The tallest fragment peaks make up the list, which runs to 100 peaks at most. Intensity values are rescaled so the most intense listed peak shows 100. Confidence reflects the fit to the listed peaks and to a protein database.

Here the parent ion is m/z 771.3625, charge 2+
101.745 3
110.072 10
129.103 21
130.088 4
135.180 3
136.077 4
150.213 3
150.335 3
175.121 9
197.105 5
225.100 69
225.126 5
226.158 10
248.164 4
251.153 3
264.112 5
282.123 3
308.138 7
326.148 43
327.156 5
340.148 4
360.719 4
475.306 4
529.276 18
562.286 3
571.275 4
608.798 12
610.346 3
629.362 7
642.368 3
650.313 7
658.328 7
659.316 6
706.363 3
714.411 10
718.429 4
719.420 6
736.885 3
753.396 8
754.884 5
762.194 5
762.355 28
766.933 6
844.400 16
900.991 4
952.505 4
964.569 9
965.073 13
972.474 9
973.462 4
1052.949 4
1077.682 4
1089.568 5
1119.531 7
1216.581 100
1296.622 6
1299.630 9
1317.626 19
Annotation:
- H immonium, 110.072
- y1+, 175.121
- a2+, 197.105
- b2+, 225.100
- b3-H2O+, 308.138
- b3+, 326.148
- y4+, 529.276
- y9++, 608.798
- y10-H2O++, 650.313
- y10++, 659.316
- parent-H2O++, 762.355
- y6+, 844.400
- y8+, 1119.531
- y9+, 1216.581
- y10-H2O+, 1299.630
- y10+, 1317.626
Rank 1: SHTPFQWEPQER
Est. probability: 0.99
Error: +3.0 ppm
Matched intensity: 62%
Backbone bonds with an ion: 6 of 11
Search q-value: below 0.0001
Organism: Acididesulfobacillus acetoxydans
Neutral mass: 1540.710 Da

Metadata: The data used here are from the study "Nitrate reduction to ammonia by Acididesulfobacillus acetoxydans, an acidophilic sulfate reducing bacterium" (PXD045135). The specimen is from Acididesulfobacillus acetoxydans. Sample conditions: strain: DSM 29876; material: cells; medium: anoxic basal medium with glycerol and yeast extract; time: mid-exponential phase; treatment: sulfate as electron acceptor (20 mM sulfate). Proteins were proteolysed with trypsin. Instrument = Orbitrap Exploris 480; fragmentation = HCD.